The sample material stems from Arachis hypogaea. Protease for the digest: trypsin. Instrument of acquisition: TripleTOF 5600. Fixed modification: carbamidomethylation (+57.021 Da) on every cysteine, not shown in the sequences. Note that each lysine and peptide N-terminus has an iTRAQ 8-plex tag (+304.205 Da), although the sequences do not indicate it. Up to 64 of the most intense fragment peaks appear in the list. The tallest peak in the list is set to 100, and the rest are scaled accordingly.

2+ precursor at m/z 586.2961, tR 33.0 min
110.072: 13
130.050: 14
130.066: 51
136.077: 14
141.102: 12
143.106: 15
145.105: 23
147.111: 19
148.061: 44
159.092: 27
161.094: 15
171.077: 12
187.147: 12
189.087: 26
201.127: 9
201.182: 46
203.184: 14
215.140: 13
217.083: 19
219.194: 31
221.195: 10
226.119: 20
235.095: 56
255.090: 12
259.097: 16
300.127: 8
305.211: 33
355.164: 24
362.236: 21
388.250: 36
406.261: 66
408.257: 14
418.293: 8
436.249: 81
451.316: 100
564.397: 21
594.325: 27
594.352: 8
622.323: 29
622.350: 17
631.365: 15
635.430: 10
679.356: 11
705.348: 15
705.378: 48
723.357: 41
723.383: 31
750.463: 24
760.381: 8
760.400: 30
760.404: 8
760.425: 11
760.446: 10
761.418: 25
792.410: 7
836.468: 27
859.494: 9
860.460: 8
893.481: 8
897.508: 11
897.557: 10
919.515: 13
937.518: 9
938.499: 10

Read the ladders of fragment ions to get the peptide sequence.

Precursor m/z 586.2961 at 2+ works out to 1170.578 Da neutral mass.

b series | from N-terminus | start H+ (1.007):
b1 436.249: +435.242 = M with the terminal +304.21
b2 622.323: +186.074 = W
b3 723.383: +101.060 = T
b4 836.468: +113.085 = L/I
b5 937.518: +101.050 = T
(MH+ - H2O) less the final b ion: 216.06 = tentatively D + T, or E + S, order unknown

That gives MWTLT[gap 216.06]; these steps do not settle the rest. L is written for L/I.

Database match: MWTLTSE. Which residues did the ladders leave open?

- SE: calculated 216.075, observed 216.06
Whole peptide: calculated 1170.590 Da, measured 1170.578.

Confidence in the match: 98%
Interpreted peaks:
| m/z | ion |
|---|---|
| 130.050 | y1-H2O |
| 148.061 | y1 |
| 159.092 | immonium W |
| 217.083 | y2-H2O |
| 235.095 | y2 |
| 408.257 | a1 |
| 436.249 | b1 |
| 622.323 | b2 |
| 705.378 | b3-H2O |
| 723.383 | b3 |
| 836.468 | b4 |
| 919.515 | b5-H2O |
| 937.518 | b5 |